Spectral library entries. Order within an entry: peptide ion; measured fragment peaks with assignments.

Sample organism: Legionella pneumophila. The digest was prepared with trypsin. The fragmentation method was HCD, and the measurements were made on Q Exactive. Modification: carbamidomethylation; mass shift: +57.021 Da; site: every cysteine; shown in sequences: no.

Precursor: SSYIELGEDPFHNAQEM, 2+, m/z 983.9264
m=101.07;h=8 [immonium Q]
m=110.07;h=10 [immonium H]
m=120.08;h=8 [immonium F]
m=136.08;h=100 [immonium Y]
m=150.06;h=16 [y1]
m=201.12;h=9
m=213.09;h=7 [int DP]
m=215.14;h=11 [int IE-CO]
m=230.11;h=8 [int QE-CO]
m=243.13;h=24 [int IE]
m=249.16;h=20 [int YI-CO]
m=251.10;h=6 [int SY]
m=258.11;h=7 [int QE]
m=261.09;h=35 [y2-H2O]
m=263.14;h=8
m=277.15;h=13 [int YI]
m=279.10;h=6 [y2]
m=302.36;h=8
m=320.12;h=93 [b3-H2O]
m=330.17;h=9
m=338.13;h=68 [b3]
m=356.22;h=7 [int IEL]
m=364.19;h=6 [int SYI]
m=382.19;h=6 [int PFH]
m=389.15;h=10 [y3-H2O]
m=406.20;h=21 [int YIE]
m=423.22;h=17 [a4]
m=433.21;h=9 [b4-H2O]
m=449.17;h=11
m=451.22;h=22 [b4]
m=467.18;h=9
m=475.22;h=9
m=534.26;h=8
m=544.24;h=10
m=552.27;h=12 [a5]
m=562.25;h=25 [b5-H2O]
m=567.27;h=8 [int PFHNA]
m=580.26;h=29 [b5]
m=622.31;h=8
m=675.33;h=7 [b6-H2O]
m=683.28;h=7
m=693.35;h=7 [b6]
m=695.33;h=11 [int PFHNAQ]
m=721.38;h=7
m=722.38;h=8
m=729.30;h=21 [y6]
m=784.35;h=8
m=797.32;h=7
m=824.37;h=13
m=868.36;h=9
m=939.40;h=6
m=956.39;h=8 [y8-NH3]
m=973.42;h=47 [y8]
m=996.42;h=10
m=1088.45;h=13 [y9]
m=1125.46;h=11
m=1166.69;h=6
m=1217.49;h=6 [y10]
m=1238.55;h=9 [b11]
m=1257.49;h=7 [y11-NH3]
m=1274.51;h=40 [y11]
m=1387.59;h=21 [y12]
m=1498.63;h=6 [y13-H2O]
m=1516.64;h=13 [y13]
Reliability: 99%

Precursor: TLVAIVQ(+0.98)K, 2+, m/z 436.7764
m=101.07;h=6
m=110.07;h=2
m=120.08;h=7
m=129.10;h=7 [y1-H2O]
m=130.09;h=3 [y1-NH3]
m=136.08;h=2
m=142.12;h=2
m=143.12;h=7 [int VA-CO]
m=147.11;h=8 [y1]
m=155.12;h=1
m=157.13;h=4 [int AI-CO]
m=166.09;h=4
m=169.13;h=1
m=171.11;h=9 [int VA]
m=173.13;h=3
m=175.12;h=2
m=183.11;h=2
m=185.13;h=3 [int AI]
m=185.16;h=3 [int LV-CO]
m=187.14;h=100 [a2]
m=197.13;h=1 [b2-H2O]
m=199.18;h=1
m=200.14;h=6
m=201.12;h=3 [int VQ(+0.98)-CO]
m=213.16;h=3 [int LV]
m=215.14;h=28 [b2]
m=228.13;h=2
m=229.12;h=3 [int VQ(+0.98)]
m=239.18;h=3
m=240.13;h=4
m=258.14;h=7 [y2-H2O]
m=260.20;h=2
m=270.18;h=1
m=276.16;h=13 [y2]
m=284.20;h=15 [int LVA]
m=302.37;h=4
m=314.21;h=2 [b3]
m=355.27;h=2
m=357.18;h=2
m=371.19;h=1
m=375.22;h=14 [y3]
m=383.26;h=4 [int VAIV]
m=385.21;h=1
m=385.24;h=1 [b4]
m=389.24;h=4
m=399.22;h=2
m=413.24;h=3 [int AIVQ(+0.98)]
m=484.28;h=2
m=488.31;h=8 [y4]
m=503.28;h=4
m=504.27;h=4
m=512.31;h=2
m=559.34;h=20 [y5]
m=574.31;h=3
m=603.33;h=8
m=616.37;h=6
m=645.35;h=7
m=658.41;h=45 [y6]
m=671.43;h=1
m=702.40;h=5
m=729.45;h=1
m=759.42;h=24
m=768.41;h=1
m=771.50;h=3 [y7]
Reliability: 99%

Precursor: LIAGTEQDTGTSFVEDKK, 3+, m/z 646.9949
m=101.07;h=10 [immonium Q]
m=120.08;h=4 [immonium F]
m=129.10;h=11 [y1-H2O]
m=136.08;h=5
m=147.11;h=8 [y1]
m=157.13;h=11 [int IA-CO]
m=185.13;h=10 [int IA]
m=186.09;h=5
m=188.07;h=4
m=199.18;h=100 [a2]
m=201.12;h=5 [int VE-CO]
m=202.08;h=12
m=212.10;h=4 [int AGT-H2O]
m=214.59;h=5
m=215.14;h=8
m=216.10;h=6
m=218.06;h=7
m=227.18;h=37 [b2]
m=228.13;h=4
m=229.12;h=4 [int VE]
m=230.11;h=7 [int AGT]
m=240.10;h=4
m=240.13;h=4
m=243.13;h=7
m=273.12;h=14
m=275.21;h=18 [y2]
m=279.13;h=7
m=298.21;h=4 [b3]
m=302.36;h=4
m=331.14;h=5
m=341.15;h=9 [int TEQ-H2O]
m=341.18;h=7
m=356.19;h=5
m=359.16;h=5 [int TEQ]
m=369.18;h=4
m=386.20;h=15
m=387.19;h=6
m=390.23;h=8 [y3]
m=402.16;h=4 [int QDTG]
m=404.21;h=6
m=426.20;h=8
m=427.18;h=5
m=497.24;h=18
m=498.22;h=4
m=515.25;h=15
m=519.28;h=11 [y4]
m=529.26;h=4
m=602.24;h=4
m=618.35;h=7 [y5]
m=669.32;h=4 [y12-NH3++]
m=742.35;h=4 [y13++]
m=765.41;h=6 [y6]
m=792.87;h=5 [y14++]
m=800.39;h=13
m=821.38;h=13 [y15++]
m=847.90;h=11 [y16-H2O++]
m=852.45;h=8 [y7]
m=856.90;h=34 [y16++]
m=953.49;h=4 [y8]
m=963.45;h=5
m=1010.52;h=14 [y9]
m=1111.56;h=12 [y10]
m=1226.59;h=12 [y11]
m=1354.65;h=4 [y12]
Reliability: 99%

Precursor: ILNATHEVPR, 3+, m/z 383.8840
m=110.07;h=37 [immonium H]
m=120.08;h=8
m=129.10;h=7
m=136.08;h=7
m=141.07;h=7
m=158.09;h=28 [y1-NH3]
m=169.06;h=4
m=175.12;h=13 [y1]
m=183.11;h=9
m=186.09;h=20 [int NA]
m=195.09;h=4
m=199.18;h=100 [a2]
m=200.14;h=5 [int LN-CO]
m=201.12;h=33 [int EV-CO]
m=211.11;h=8 [int EV-H2O]
m=214.82;h=16
m=220.63;h=7
m=223.16;h=10
m=224.16;h=12
m=227.18;h=20 [b2]
m=228.13;h=31 [int LN]
m=229.12;h=4 [int EV]
m=239.11;h=12 [int TH]
m=251.15;h=14
m=252.15;h=28
m=255.14;h=16 [y2-NH3]
m=267.11;h=4 [int HE]
m=269.12;h=5
m=269.16;h=48
m=272.17;h=41 [y2]
m=299.17;h=13 [int LNA]
m=302.37;h=12
m=319.17;h=60 [y5++]
m=360.69;h=4 [y6-H2O++]
m=368.16;h=4 [int THE]
m=369.70;h=37 [y6++]
m=371.24;h=34 [y3]
m=396.21;h=5 [y7-H2O++]
m=401.20;h=5
m=405.22;h=27 [y7++]
m=410.21;h=14
m=424.19;h=4 [int NATH]
m=440.26;h=33
m=444.72;h=5
m=445.21;h=6
m=453.23;h=8 [y8-H2O++]
m=453.72;h=14 [y8-NH3++]
m=462.24;h=57 [y8++]
m=467.72;h=10
m=500.28;h=74 [y4]
m=509.28;h=4
m=509.77;h=7 [y9-H2O++]
m=518.78;h=38 [y9++]
m=537.31;h=31
m=538.26;h=5
m=553.24;h=7
m=637.34;h=83 [y5]
m=652.30;h=7
m=666.32;h=7
m=738.39;h=61 [y6]
m=765.39;h=6
m=809.43;h=33 [y7]
m=923.47;h=9 [y8]
m=934.44;h=6
Reliability: 99%

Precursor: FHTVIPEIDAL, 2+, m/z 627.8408
m=101.07;h=8
m=110.07;h=10 [immonium H]
m=111.04;h=6
m=113.06;h=5
m=120.08;h=50 [immonium F]
m=123.08;h=8
m=129.10;h=15
m=132.10;h=36 [y1]
m=133.09;h=10
m=136.08;h=31
m=143.12;h=6
m=155.11;h=7
m=157.13;h=11
m=159.08;h=19 [int DA-CO]
m=165.05;h=22
m=166.09;h=18
m=169.09;h=8
m=171.11;h=5
m=182.08;h=50
m=185.13;h=7 [y2-H2O]
m=187.07;h=29 [int DA]
m=188.07;h=6
m=199.11;h=9 [int PE-CO]
m=201.09;h=8
m=201.12;h=7 [int TV]
m=203.14;h=38 [y2]
m=205.10;h=6
m=211.14;h=8 [int IP]
m=215.14;h=7
m=227.10;h=33 [int PE]
m=229.12;h=26 [int ID]
m=229.15;h=6
m=244.17;h=6
m=249.12;h=6
m=254.15;h=6
m=260.11;h=8
m=279.13;h=5
m=285.13;h=35 [b2]
m=300.15;h=10 [y3-H2O]
m=302.36;h=10
m=302.37;h=10
m=340.19;h=10 [int IPE]
m=348.20;h=6 [b6++]
m=368.17;h=11 [b3-H2O]
m=373.19;h=8
m=386.18;h=19 [b3]
m=437.20;h=9
m=444.22;h=8
m=451.27;h=6 [int HTVI]
m=455.21;h=67 [int PEID]
m=467.24;h=25 [b4-H2O]
m=479.26;h=7
m=485.25;h=39 [b4]
m=526.25;h=12 [int PEIDA]
m=552.33;h=6
m=570.34;h=18 [a5]
m=580.32;h=38 [b5-H2O]
m=598.33;h=100 [b5]
m=657.35;h=13 [y6]
m=806.42;h=8 [b7-H2O]
m=824.43;h=47 [b7]
m=942.50;h=14
m=1052.54;h=12 [b9]
m=1123.58;h=5 [b10]
Reliability: 99%